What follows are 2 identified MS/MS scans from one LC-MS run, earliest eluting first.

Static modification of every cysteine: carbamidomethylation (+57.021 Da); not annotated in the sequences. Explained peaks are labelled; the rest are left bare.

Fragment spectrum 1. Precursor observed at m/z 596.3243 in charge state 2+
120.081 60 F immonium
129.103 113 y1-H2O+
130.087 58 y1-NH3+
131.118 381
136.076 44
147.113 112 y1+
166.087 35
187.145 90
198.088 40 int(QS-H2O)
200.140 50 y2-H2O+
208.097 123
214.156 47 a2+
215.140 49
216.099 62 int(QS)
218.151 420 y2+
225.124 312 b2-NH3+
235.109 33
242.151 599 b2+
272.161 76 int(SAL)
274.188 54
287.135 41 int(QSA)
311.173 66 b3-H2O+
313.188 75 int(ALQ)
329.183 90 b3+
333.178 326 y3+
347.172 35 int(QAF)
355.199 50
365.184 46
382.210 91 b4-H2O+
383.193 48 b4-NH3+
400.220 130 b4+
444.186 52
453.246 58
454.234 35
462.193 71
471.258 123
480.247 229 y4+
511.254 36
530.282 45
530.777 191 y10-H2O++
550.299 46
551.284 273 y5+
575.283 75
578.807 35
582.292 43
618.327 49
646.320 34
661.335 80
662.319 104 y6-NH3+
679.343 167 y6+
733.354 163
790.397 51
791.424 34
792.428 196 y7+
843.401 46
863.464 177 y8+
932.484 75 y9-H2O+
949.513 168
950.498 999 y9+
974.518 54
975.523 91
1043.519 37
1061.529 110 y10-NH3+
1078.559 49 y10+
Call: IQSALQAFN[Deamidated]AK
Probability correct: 0.99
PTMs: deamidation on N9
Precursor mass error: +3.8 ppm
Intensity explained: 70%
Protein match: BMP/retinoic acid-inducible neural-specific protein 3 (BRINP3, Q76B58)
Taxon: Homo sapiens
Neutral mass: 1190.634 Da
Residues whose order the peaks leave open: none

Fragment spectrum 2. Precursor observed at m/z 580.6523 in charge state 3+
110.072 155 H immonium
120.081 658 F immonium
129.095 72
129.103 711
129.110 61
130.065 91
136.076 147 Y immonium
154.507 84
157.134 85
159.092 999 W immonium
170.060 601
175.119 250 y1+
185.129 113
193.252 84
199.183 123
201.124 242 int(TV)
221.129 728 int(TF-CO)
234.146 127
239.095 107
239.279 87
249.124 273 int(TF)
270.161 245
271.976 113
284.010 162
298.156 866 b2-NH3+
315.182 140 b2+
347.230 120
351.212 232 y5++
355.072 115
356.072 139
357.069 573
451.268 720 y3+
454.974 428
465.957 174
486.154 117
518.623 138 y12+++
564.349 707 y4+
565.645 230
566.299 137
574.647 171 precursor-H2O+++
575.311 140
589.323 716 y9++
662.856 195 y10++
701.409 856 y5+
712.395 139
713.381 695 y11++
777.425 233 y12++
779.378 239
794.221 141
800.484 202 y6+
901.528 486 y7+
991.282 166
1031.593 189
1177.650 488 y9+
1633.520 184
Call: WKTFFETVHIYLR
Probability correct: 0.99
PTMs: none
Precursor mass error: +8.9 ppm
Intensity explained: 63%
Neutral mass: 1738.935 Da
Residues whose order the peaks leave open: F5-E6, Y11-L12

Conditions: The sample was sourced from Homo sapiens. The digestion used trypsin. Fragmentation was carried out by HCD.